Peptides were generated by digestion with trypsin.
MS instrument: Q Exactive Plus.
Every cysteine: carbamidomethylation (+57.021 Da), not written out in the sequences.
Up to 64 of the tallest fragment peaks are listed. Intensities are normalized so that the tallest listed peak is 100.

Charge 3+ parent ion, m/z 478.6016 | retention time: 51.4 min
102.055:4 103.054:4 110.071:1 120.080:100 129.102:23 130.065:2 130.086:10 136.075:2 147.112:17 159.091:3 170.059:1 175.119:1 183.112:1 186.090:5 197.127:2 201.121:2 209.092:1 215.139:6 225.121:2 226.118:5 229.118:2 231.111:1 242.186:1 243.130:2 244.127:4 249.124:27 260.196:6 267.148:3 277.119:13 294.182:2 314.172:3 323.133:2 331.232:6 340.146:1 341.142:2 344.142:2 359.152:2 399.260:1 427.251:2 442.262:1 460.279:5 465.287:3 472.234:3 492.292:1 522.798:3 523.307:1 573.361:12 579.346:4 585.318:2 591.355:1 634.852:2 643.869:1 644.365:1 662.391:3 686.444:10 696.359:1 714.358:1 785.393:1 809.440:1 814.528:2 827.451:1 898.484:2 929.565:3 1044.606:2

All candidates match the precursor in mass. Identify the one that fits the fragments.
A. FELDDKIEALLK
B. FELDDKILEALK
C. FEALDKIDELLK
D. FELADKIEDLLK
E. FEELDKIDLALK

B fits best.

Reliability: secure
Labelled peaks: 120.080 [imm. F] | 249.124 [a2] | 129.102 [y1-18] | 147.112 [y1] | 277.119 [b2] | 573.361 [y5] | 130.086 [y1-17] | 686.444 [y6] | 331.232 [y3] | 260.196 [y2] | 460.279 [y4] | 244.127 [internal DK] | 102.055 [imm. E] | 579.346 [y10^2] | 314.172 [internal LEA] | 522.798 [y9^2] | 465.287 [y8^2] | 929.565 [y8] | 1044.606 [y9] | 814.528 [y7] | 229.118 [internal LD] | 201.121 [internal LD-28] | 634.852 [y11-18^2] | 644.365 [y11^2 13C] | 442.262 [y4-18] | 242.186 [y2-18] | 399.260 [y7-17^2] | 643.869 [y11^2]